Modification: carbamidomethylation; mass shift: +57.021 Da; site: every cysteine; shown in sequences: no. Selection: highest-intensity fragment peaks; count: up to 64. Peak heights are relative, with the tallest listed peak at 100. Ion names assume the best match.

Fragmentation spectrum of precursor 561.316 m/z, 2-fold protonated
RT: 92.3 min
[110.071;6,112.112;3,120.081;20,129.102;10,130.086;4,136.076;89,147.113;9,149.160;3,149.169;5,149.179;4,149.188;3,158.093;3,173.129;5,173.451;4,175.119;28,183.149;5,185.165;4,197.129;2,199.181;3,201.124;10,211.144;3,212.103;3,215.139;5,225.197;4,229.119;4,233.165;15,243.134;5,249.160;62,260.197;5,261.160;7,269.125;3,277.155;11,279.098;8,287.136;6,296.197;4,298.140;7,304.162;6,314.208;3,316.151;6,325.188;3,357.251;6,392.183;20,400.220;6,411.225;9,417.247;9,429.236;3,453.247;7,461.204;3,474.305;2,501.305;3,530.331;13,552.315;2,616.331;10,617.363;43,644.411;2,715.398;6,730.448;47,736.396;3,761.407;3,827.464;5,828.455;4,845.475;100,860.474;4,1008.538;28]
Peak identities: y1 at 175.119, y2 at 304.162, y3 at 417.247, y4 at 530.331, y5 at 617.363, y6 at 730.448, y7 at 845.475, y8 at 1008.538, b2 at 277.155, b3 at 392.183, y1-NH3 at 158.093, y2-NH3 at 287.136, y3-NH3 at 400.220, y7-H2O at 827.464, y7-NH3 at 828.455, a2 at 249.160, precursor-H2O 2+ at 552.315, int(LS-CO) at 173.129, int(LS) at 201.124, int(IE-CO) at 215.139, int(DL) at 229.119, int(IE) at 243.134, int(YD) at 279.098, int(LSL-H2O) at 296.197, int(DLS-H2O) at 298.140, int(LSL) at 314.208, int(DLS) at 316.151, int(DLSL) at 429.236, imm Y at 136.076
Leading candidate: LYDLSLIER (prob. 70%) or IYDLSLIER (prob. 30%)
Neutral mass: 1120.617 Da

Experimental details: Source organism: Fusobacterium nucleatum subsp. nucleatum ATCC 23726. Sample details: strain: ATCC 23726; material: cells; genome: NZ_CP028109.1. Cleaved with trypsin. Data were collected with HCD fragmentation on Orbitrap Fusion.